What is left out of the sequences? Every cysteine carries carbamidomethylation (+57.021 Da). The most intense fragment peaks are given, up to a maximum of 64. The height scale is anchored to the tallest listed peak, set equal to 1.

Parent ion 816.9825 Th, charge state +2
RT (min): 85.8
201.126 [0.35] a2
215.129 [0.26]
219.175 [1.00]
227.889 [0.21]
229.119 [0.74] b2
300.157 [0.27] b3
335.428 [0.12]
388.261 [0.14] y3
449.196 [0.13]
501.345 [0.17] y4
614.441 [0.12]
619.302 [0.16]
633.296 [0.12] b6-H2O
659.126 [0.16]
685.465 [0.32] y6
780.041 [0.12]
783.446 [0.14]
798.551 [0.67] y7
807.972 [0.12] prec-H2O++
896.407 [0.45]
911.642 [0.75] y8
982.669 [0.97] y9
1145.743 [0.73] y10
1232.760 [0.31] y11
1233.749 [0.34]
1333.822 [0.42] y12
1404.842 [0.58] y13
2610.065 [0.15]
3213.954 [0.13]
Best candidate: VEATSYALLALLQLK
Assignment confidence: near certain, 99%
Calculated mass: 1631.9498 Da; Cleavages seen: 10 of 14; Protein match: Complement C3 (C3, P01024); Position in protein: 1230-1244; Taxon: Homo sapiens; Measured neutral mass: 1631.950 Da

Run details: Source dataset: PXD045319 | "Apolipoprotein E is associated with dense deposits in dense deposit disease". The sample was obtained from Homo sapiens. Sample conditions: material: laser-microdissected glomeruli (FFPE kidney biopsy); clinical group: dense deposit disease. The peptides come from proteins digested with trypsin.